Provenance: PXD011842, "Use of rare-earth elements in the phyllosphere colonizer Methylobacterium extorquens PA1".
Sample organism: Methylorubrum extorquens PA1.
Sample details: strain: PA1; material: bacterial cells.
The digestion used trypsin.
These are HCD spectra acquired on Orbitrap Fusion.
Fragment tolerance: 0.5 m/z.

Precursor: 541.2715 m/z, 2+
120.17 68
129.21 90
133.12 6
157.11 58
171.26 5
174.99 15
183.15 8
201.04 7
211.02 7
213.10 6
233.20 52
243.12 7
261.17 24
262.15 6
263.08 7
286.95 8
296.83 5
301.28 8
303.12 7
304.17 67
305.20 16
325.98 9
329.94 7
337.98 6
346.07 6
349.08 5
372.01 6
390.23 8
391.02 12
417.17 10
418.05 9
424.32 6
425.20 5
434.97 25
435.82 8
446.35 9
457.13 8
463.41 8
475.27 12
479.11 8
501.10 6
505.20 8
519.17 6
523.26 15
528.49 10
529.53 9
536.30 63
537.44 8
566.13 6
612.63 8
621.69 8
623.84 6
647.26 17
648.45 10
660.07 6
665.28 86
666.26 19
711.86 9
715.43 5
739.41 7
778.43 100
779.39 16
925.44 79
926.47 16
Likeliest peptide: [Carbamyl]-IFLETMER [very likely]
Intensity explained: 65%
Cleavages seen: 6 of 7
Assignments: 120.17: imm(F), 129.21: a1, 157.11: b1, 174.99: y1, 304.17: y2 or b2, 417.17: b3, 434.97: y3, 435.82: y3 isotope, 463.41: y7 2+, 519.17: y4-NH3, 536.30: y4, 537.44: y4 isotope, 647.26: b5, 665.28: y5, 666.26: y5 isotope, 778.43: y6, 779.39: y6 isotope, 925.44: y7, 926.47: y7 isotope